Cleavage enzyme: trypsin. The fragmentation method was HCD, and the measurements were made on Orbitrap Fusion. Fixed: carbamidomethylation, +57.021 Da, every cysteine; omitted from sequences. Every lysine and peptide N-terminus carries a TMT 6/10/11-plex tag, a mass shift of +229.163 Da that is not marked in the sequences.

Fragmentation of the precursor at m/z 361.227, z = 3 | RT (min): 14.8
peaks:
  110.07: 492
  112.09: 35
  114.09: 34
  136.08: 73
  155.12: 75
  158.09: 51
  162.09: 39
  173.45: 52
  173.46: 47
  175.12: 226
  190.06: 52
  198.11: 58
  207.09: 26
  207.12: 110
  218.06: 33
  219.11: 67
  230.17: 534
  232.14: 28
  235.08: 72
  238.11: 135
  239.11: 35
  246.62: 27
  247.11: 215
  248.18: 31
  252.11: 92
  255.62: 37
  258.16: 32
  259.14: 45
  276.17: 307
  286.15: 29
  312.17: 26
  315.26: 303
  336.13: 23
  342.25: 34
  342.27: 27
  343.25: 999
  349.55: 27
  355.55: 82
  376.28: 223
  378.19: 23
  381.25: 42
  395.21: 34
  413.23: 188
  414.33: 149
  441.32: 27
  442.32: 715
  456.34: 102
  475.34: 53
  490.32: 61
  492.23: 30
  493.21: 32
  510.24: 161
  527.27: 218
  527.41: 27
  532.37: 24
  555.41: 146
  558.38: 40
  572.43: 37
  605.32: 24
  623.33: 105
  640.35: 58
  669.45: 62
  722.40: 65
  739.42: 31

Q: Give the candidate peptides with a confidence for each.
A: {"LVLNHTR": "very high, 99%"}

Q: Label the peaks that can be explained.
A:
110.07  Imm-H
112.09  Imm-R-NH3
158.09  y1-NH3
175.12  y1
198.11  y3-H2O++
207.12  y3++
230.17  intact tag
239.11  int HT
252.11  int NH
255.62  y4-NH3++
258.16  y2-H2O
259.14  y2-NH3
276.17  y2
312.17  y5-NH3++
315.26  a1
343.25  b1
355.55  p-NH3+++
395.21  y3-H2O
413.23  y3
414.33  a2
442.32  b2
510.24  y4-NH3
527.27  y4
527.41  a3
555.41  b3
623.33  y5-NH3
640.35  y5
669.45  b4
722.40  y6-NH3
739.42  y6

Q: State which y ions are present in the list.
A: y1, y2, y3, y4, y5 and y6.

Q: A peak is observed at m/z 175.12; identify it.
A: m/z 175.12: y1, the last residue (R), charge 1+.

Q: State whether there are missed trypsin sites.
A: No missed cleavages.

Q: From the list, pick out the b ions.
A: b1, b2, b3 and b4.